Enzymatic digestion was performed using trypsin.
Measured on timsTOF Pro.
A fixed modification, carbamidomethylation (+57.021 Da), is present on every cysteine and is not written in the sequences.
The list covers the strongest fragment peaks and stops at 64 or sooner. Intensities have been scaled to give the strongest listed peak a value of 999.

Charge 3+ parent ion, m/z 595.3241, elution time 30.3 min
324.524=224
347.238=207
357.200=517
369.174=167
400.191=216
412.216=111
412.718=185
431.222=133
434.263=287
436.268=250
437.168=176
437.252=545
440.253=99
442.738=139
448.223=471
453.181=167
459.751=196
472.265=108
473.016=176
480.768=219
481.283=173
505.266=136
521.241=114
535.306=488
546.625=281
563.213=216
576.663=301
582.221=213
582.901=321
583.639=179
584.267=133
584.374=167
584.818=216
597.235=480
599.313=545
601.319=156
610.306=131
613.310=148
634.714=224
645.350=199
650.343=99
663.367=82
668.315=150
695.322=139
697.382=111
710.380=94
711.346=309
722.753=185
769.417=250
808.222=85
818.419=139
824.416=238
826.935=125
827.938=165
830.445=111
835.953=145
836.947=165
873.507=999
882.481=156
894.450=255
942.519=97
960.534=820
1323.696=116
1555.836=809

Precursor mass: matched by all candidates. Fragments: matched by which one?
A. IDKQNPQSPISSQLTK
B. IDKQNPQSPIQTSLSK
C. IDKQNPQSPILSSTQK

It is B, IDKQNPQSPIQTSLSK.

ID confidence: very high, 99%
Annotation: y8 at 873.507; y9 at 960.534; y14 at 1555.836; y8++ at 437.252; b5 at 599.313; y5 at 535.306; y4 at 434.263; y14-H2O++ at 769.417; b7 at 824.416; y9++ at 480.768; y11-NH3++ at 584.818; y6-H2O at 645.350; b7++ at 412.718; y15++ at 835.953; y15-H2O++ at 826.935; y9-NH3++ at 472.265; int PIQT at 440.253; y12++ at 650.343; y9-H2O at 942.519; y6 at 663.367